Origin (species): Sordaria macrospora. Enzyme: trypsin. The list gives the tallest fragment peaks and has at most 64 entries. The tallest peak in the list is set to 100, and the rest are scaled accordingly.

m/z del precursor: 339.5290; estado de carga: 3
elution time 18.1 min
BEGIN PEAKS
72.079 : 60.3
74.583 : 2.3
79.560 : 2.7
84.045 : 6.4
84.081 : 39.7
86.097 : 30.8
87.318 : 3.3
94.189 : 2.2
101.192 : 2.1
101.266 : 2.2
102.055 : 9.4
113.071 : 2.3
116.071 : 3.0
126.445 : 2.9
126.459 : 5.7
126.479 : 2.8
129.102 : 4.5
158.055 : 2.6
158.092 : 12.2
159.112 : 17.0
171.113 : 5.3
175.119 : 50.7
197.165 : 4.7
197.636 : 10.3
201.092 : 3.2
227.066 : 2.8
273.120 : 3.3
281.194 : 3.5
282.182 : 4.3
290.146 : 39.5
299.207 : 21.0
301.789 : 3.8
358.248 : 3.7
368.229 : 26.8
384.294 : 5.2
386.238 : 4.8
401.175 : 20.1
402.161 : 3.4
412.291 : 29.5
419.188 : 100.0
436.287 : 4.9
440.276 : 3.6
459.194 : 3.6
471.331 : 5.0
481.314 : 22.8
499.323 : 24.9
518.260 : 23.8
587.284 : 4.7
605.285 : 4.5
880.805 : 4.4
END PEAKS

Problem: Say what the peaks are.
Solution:
m/z 175.119: y1
m/z 290.146: y2
m/z 419.188: y3
m/z 518.260: y4
m/z 605.285: y5
m/z 299.207: b3
m/z 412.291: b4
m/z 499.323: b5
m/z 158.092: y1-NH3
m/z 273.120: y2-NH3
m/z 401.175: y3-H2O
m/z 402.161: y3-NH3
m/z 201.092: y3-H2O++
m/z 587.284: y5-H2O
m/z 281.194: b3-H2O
m/z 282.182: b3-NH3
m/z 481.314: b5-H2O
m/z 384.294: a4
m/z 471.331: a5
m/z 171.113: int. GL
m/z 72.079: immonium V
m/z 84.045: immonium E-H2O
m/z 84.081: immonium K-NH3
m/z 86.097: immonium L/I
m/z 102.055: immonium E

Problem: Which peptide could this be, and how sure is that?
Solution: KGLLSVEDR
Assignment confidence: 99%

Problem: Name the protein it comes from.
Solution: Aminopeptidase (SMACR_00380, A0A8S8ZP02), residues 660 to 668.

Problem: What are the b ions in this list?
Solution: b3, b4 and b5.